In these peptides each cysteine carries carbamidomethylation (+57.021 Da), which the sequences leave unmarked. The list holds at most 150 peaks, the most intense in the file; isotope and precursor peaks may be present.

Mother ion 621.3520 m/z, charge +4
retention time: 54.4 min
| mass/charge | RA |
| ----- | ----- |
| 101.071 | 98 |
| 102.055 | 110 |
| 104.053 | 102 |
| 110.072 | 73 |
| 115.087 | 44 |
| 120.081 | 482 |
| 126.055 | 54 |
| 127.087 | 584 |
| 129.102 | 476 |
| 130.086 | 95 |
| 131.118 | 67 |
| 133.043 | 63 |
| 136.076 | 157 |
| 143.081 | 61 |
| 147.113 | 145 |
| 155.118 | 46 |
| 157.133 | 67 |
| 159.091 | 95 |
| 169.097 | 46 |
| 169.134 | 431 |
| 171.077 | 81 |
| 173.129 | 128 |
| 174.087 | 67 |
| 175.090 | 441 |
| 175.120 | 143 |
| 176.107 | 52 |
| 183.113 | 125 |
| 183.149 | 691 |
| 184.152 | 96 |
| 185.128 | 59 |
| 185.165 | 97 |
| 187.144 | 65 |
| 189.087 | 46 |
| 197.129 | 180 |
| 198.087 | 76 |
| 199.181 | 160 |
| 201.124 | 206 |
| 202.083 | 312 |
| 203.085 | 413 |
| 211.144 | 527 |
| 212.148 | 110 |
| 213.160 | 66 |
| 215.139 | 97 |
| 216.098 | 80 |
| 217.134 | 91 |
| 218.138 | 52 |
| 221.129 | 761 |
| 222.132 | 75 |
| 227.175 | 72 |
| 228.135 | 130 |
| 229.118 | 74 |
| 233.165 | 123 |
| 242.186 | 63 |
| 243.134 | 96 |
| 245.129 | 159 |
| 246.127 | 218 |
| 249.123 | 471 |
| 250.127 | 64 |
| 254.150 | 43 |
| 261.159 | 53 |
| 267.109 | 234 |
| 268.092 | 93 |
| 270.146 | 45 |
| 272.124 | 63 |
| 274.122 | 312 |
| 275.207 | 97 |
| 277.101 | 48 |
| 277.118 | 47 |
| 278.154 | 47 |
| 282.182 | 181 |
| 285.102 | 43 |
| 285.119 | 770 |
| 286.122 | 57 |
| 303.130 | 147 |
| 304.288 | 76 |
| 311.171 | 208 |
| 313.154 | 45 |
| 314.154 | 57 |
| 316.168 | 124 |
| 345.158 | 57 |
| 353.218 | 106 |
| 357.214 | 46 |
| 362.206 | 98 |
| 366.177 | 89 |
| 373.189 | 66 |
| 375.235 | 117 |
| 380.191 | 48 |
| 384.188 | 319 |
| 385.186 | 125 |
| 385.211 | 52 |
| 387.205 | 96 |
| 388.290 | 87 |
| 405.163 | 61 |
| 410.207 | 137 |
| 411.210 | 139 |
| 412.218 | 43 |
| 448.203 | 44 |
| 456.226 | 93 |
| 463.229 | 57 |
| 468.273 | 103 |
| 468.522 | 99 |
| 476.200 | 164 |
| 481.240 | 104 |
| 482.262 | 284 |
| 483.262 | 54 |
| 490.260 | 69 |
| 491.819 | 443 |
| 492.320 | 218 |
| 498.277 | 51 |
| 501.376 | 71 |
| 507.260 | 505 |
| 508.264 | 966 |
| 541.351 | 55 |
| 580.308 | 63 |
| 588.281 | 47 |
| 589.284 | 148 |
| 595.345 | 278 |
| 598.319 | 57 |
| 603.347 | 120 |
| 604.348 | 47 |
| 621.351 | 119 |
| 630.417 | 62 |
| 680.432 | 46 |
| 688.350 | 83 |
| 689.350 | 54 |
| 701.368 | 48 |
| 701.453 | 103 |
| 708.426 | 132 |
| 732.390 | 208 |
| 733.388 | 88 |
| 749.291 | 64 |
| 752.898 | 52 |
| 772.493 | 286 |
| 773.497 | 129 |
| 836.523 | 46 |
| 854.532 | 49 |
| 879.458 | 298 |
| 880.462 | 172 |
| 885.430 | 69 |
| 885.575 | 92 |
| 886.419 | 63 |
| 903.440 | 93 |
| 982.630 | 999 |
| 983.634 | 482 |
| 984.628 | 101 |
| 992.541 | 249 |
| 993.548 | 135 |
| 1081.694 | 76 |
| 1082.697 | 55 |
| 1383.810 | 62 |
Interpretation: AMICIVTNPVNSTVPIAAEILKK (confidence 99%)
Calculated mass: 2481.3699 Da; Backbone bonds with an ion: 17 of 22; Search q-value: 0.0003; Neutral mass: 2481.379 Da; Stretches of unproven order: A1-M2, T7-N8, P9-V10, N11-T13
Marked peaks:
immonium E 102.06
immonium M 104.05
y1-18 129.10
y1-17 130.09
immonium C(cam) 133.04
y1 147.11
a2 175.09
b2 203.09
internal-AAE 272.12
y2 275.21
internal-PIA 282.18
internal-NST-18 285.12
internal-NST-18 isotope 286.12
internal-NST 303.13
internal-NPV 311.17
b3 316.17
internal-PIAA 353.22
internal-CIV 373.19
internal-ICI 387.21
y3 388.29
internal-MIC 405.16
internal-VTNP 412.22
a4 448.20
b4 476.20
internal-PIAAE 482.26
internal-PIAAE isotope 483.26
y9^2+ 491.82
y9^2+ isotope 492.32
y4 501.38
y10^2+ 541.35
b5 589.28
internal-PIAAEI 595.35
internal-PVNSTV 598.32
precursor^4+ 621.35
y5 630.42
b6 688.35
b6 isotope 689.35
y6 701.45
y7 772.49
y7 isotope 773.50
b8-18 885.43
y8 885.58
b8-17 886.42
b8 903.44
y9 982.63
y9 isotope 983.63
y10 1081.69
y10 isotope 1082.70
y13 1383.81

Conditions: Origin (species): Macrostomum lignano. The sample: strain: DV1. Digestion: trypsin. The instrument was Q Exactive, and the fragmentation method was HCD.